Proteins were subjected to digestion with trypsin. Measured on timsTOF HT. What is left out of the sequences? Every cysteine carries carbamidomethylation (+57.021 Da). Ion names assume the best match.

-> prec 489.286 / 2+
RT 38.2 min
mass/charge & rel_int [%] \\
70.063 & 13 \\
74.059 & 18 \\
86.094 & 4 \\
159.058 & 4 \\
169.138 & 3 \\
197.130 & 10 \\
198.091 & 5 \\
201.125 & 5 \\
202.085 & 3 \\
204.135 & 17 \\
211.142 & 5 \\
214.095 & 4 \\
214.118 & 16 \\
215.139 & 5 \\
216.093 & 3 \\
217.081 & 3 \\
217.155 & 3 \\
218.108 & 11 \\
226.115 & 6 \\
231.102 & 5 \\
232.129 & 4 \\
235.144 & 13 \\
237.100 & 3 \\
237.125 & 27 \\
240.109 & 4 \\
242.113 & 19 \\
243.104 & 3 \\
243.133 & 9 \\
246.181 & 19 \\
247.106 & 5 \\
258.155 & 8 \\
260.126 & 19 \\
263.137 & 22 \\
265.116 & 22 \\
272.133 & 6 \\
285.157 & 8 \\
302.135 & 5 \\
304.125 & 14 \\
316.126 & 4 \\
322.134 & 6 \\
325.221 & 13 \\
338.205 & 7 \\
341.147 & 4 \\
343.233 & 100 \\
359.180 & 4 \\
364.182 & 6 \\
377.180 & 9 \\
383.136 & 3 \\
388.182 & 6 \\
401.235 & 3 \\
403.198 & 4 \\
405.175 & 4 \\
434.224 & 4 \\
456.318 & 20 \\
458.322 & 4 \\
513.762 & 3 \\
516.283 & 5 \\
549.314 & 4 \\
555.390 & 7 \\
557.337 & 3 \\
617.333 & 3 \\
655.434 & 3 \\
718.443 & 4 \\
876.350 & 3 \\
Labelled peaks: 246.181 (y2+), 343.233 (y3+), 456.318 (y4+), 555.390 (y5+), 718.443 (y6+), 260.126 (b3+), 325.221 (y3-H2O+), 242.113 (b3-H2O+), 405.175 (b4-H2O+), 617.333 (b6-H2O+), 74.059 (a1+), 232.129 (a3+), 70.063 (P immonium), 86.094 (L/I immonium)
Leading candidate: TGTYVLPVK, high
PTMs: none; Formula: C46H76N10O13; From protein: Alpha-2-macroglobulin (A2M, A0ABI7YCN6); Position in protein: 497-505; Species: Felis catus; Precursor neutral mass: 976.557 Da